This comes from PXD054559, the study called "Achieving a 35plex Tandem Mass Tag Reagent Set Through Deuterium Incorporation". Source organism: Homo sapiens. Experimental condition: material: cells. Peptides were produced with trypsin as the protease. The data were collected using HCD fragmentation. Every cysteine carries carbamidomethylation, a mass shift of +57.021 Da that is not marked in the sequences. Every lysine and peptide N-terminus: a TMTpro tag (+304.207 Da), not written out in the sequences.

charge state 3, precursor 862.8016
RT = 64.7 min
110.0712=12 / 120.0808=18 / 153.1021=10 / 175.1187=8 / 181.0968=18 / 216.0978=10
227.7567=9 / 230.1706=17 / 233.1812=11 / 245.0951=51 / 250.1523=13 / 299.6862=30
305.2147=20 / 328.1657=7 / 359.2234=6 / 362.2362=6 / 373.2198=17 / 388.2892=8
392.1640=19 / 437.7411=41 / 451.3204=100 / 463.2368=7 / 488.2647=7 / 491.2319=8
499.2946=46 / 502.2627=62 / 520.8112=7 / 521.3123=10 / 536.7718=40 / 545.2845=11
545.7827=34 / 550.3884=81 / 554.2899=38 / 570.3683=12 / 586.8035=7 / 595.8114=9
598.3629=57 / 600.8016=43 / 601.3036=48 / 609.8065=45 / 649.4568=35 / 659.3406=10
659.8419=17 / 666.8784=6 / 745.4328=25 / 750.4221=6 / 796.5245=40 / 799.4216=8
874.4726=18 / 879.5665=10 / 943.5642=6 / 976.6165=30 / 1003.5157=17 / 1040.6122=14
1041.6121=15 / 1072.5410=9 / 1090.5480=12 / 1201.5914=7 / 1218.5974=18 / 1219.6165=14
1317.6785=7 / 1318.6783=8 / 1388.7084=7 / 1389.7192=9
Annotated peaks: 451.32 y1, 550.39 y2, 649.46 y3, 796.52 y4, 943.56 y5, 1040.61 y6, 520.81 y6++, 362.24 b1, 499.29 b2, 250.15 b2++, 598.36 b3, 299.69 b3++, 745.43 b4, 373.22 b4++, 874.47 b5, 437.74 b5++, 1003.52 b6, 502.26 b6++, 1090.55 b7, 545.78 b7++, 1218.60 b8, 609.81 b8++, 1317.68 b9, 659.34 b9++, 1388.71 b10, 879.57 y5-CH4SO, 976.62 y6-CH4SO, 1072.54 b7-H2O, 536.77 b7-H2O++, 1201.59 b8-NH3, 600.80 b8-H2O++, 570.37 a3, 216.10 int(SQ), 245.10 int(PM[Oxidation]), 392.16 int(PM[Oxidation]F), 491.23 int(PM[Oxidation]FV), 110.07 Imm-H, 120.08 Imm-F, 305.21 whole tag, 601.30 b8-H2O++ 13C, 1041.61 y6 13C, 1318.68 b9 13C, 1389.72 b10 13C
Proposed peptide: GHVFEESQVAGTPM[Oxidation]FVVK (prob. 99%)
Chemical formula: C105[13C]14H186N24[15N]4O33S
Error: +0.8 ppm
Matched intensity: 83%
Bonds covered: 16 of 17
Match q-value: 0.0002
Protein match: Elongation factor 2 (EEF2, P13639)
Neutral mass: 2585.383 Da